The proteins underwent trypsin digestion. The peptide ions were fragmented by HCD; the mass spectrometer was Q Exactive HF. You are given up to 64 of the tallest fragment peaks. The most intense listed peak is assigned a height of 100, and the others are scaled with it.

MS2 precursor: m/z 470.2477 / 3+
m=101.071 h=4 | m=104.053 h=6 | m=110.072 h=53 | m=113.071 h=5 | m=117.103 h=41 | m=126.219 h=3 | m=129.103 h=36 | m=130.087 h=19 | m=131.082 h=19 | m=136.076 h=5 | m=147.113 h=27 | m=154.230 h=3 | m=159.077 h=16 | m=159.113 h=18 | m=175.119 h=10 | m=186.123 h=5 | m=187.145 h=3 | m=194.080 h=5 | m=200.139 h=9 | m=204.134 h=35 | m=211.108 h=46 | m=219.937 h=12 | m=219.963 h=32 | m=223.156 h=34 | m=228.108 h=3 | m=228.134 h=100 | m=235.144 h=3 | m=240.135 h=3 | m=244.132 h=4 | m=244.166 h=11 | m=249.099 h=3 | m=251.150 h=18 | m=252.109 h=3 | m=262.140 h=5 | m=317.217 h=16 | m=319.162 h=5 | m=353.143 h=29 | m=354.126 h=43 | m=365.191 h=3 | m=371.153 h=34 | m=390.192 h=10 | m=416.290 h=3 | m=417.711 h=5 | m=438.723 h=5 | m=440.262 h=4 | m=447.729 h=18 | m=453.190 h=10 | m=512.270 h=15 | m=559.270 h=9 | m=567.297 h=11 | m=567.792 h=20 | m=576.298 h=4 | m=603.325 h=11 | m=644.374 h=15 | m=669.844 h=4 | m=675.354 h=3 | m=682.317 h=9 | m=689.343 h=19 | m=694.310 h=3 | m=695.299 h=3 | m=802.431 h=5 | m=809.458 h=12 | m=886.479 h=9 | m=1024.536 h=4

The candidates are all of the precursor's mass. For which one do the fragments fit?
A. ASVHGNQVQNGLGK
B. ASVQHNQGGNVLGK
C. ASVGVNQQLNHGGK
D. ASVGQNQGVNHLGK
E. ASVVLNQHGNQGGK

Result: B, ASVQHNQGGNVLGK. Tally of matched b and y ions: 6 for A, 12 for B, 5 for C, 6 for D and 5 for E.

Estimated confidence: very high, 99%
Explained peaks: 147.113 (y1); 204.134 (y2); 317.217 (y3); 159.113 (y3(2+)); 416.290 (y4); 644.374 (y7); 886.479 (y9); 512.270 (y10(2+)); 576.298 (y11(2+)); 159.077 (b2); 262.140 (b5(2+)); 319.162 (b6(2+)); 129.103 (y1-H2O); 130.087 (y1-NH3); 186.123 (y2-H2O); 567.792 (y11-NH3(2+)); 240.135 (b3-H2O); 131.082 (a2); 365.191 (internal-VQH); 101.071 (Q immonium); 110.072 (H immonium)